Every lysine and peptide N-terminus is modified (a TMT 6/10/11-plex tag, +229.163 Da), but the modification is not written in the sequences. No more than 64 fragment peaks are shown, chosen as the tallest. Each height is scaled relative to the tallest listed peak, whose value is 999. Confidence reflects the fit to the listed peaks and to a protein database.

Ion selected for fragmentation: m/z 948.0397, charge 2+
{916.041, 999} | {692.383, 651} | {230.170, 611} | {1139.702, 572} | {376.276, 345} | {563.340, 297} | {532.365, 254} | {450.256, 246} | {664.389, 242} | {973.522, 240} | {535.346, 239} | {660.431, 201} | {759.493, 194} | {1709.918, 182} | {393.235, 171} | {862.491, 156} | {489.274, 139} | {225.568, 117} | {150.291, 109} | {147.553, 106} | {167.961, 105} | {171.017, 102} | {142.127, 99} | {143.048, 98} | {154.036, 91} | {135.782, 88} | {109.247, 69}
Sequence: YGIEPTM[Oxidation]VVQGVK
Confidence in the match: confident
Lower-ranked matches: none found
Formula: C80[13C]8H145N17[15N]2O24S
Precursor mass error: +0.5 ppm
Explained intensity: 78%
Bond coverage: 8 of 12
Stretches of unproven order: P5-V8, G11-V12
Ion assignments:
{916.041, 999} <precursor-64^2> | {692.383, 651} <b4> | {230.170, 611} <tag ion> | {1139.702, 572} <y9-64> | {376.276, 345} <y1> | {563.340, 297} <b3> | {532.365, 254} <y3> | {450.256, 246} <b2> | {664.389, 242} <a4> | {973.522, 240} <b7-64> | {535.346, 239} <a3> | {660.431, 201} <y4> | {759.493, 194} <y5> | {1709.918, 182} <unknown> | {393.235, 171} <b1> | {862.491, 156} <unknown> | {489.274, 139} <unknown> | {225.568, 117} <unknown> | {150.291, 109} <unknown> | {147.553, 106} <unknown> | {167.961, 105} <unknown> | {171.017, 102} <unknown> | {142.127, 99} <unknown> | {143.048, 98} <unknown> | {154.036, 91} <unknown> | {135.782, 88} <unknown> | {109.247, 69} <unknown>

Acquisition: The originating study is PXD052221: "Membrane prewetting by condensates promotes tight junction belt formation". Sampled organism(s): Canis lupus familiaris. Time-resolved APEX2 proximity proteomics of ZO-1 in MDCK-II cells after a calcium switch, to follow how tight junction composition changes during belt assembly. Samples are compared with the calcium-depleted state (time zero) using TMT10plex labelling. Recorded for this sample: strain: MDCK-II. The enzyme used for digestion was trypsin. Instrument = Orbitrap Fusion Lumos.